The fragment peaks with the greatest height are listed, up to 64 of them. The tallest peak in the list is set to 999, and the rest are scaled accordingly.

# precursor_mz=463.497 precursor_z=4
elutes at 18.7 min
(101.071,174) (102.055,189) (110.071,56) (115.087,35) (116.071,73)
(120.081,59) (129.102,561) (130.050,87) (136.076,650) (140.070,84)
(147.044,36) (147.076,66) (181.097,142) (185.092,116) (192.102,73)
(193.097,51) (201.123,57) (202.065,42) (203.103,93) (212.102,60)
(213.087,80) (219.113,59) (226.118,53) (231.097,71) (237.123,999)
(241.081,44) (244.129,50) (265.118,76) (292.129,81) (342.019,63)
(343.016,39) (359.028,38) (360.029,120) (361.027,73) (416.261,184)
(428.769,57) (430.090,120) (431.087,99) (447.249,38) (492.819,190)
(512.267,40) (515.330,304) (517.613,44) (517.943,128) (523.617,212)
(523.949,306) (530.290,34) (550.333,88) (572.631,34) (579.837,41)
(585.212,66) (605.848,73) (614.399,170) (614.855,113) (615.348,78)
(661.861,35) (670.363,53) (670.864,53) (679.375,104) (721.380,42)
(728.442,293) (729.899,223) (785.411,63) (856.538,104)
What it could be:
1. TYQTEEDKKNVVRLQ: almost certain
Molecular formula: C79H131N23O28 | Calculated monoisotopic mass: 1849.9534 Da | Explained intensity: 59% | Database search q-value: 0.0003
Annotated peaks:
m/z 237.12: a2
m/z 136.08: imm(Y)
m/z 515.33: y4
m/z 728.44: y6
m/z 729.90: y12^2
m/z 492.82: y8^2
m/z 102.06: imm(E)
m/z 416.26: y3
m/z 101.07: imm(Q)
m/z 614.40: y5
m/z 614.86: y10^2
m/z 679.38: y11^2
m/z 856.54: y7
m/z 203.10: int(TE-CO)
m/z 550.33: y9^2
m/z 130.05: y1-NH3
m/z 292.13: int(YQ)
m/z 213.09: int(TE-H2O)
m/z 265.12: b2
m/z 605.85: y10-H2O^2
m/z 231.10: int(TE)
m/z 147.08: y1
m/z 785.41: y13-NH3^2
m/z 428.77: y7^2
m/z 670.86: y11-NH3^2
m/z 244.13: int(DK)
m/z 721.38: y12-NH3^2

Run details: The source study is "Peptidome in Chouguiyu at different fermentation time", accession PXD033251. Organism of origin: Siniperca chuatsi. Recorded for this sample: material: fermented fish (Chouguiyu); treatment: spontaneous fermentation; time: 8 days fermentation; extract: peptide extract (0.01 M HCl, ethanol deproteinised). Enzyme: none (no digestion step). Spectra from Q Exactive HF, fragmentation method HCD.